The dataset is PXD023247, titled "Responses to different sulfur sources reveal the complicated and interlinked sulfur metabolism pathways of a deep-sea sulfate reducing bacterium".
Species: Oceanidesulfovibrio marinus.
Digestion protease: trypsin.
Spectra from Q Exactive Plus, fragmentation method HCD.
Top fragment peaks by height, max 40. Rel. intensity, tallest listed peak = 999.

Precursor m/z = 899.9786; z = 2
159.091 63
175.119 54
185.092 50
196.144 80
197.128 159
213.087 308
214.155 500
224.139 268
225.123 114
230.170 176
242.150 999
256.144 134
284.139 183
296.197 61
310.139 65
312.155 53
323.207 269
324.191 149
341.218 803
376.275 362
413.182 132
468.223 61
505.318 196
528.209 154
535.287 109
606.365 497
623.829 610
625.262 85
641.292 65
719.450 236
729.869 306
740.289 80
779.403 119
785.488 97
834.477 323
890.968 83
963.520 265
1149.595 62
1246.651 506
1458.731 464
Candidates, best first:
#1 QLVPDPWEDITEK(tmt) | 99%
Mods: a TMT 6/10/11-plex tag on K13 | Elemental formula: C79[13C]4H128N17[15N]O26 | Theoretical neutral mass: 1797.9352 Da | Error: +4.2 ppm | Matched intensity: 96% | Taxon: Oceanidesulfovibrio marinus | Measured neutral mass: 1797.943 Da | Stretches of unproven order: Q1-L2, P4-D5
Ion assignments: y1 (376.275), y2 (505.318), y3 (606.365), y4 (719.450), y5 (834.477), y6 (963.520), y7 (1149.595), y8 (1246.651), y8^2 (623.829), y10 (1458.731), y10^2 (729.869), y11^2 (779.403), b2 (242.150), b3 (341.218), b2-H2O (224.139), b2-NH3 (225.123), b3-H2O (323.207), b3-NH3 (324.191), b5-H2O (535.287), a2 (214.155), p-H2O^2 (890.968), internal-PD-CO (185.092), internal-VP (197.128), internal-PD (213.087), internal-PW-CO (256.144), internal-PW (284.139), internal-PDP (310.139), internal-VPD (312.155), internal-PWE (413.182), internal-DPWE (528.209), internal-PDPWE (625.262), internal-PWEDI (641.292), internal-PDPWED (740.289), W immonium (159.091), tag ion (230.170)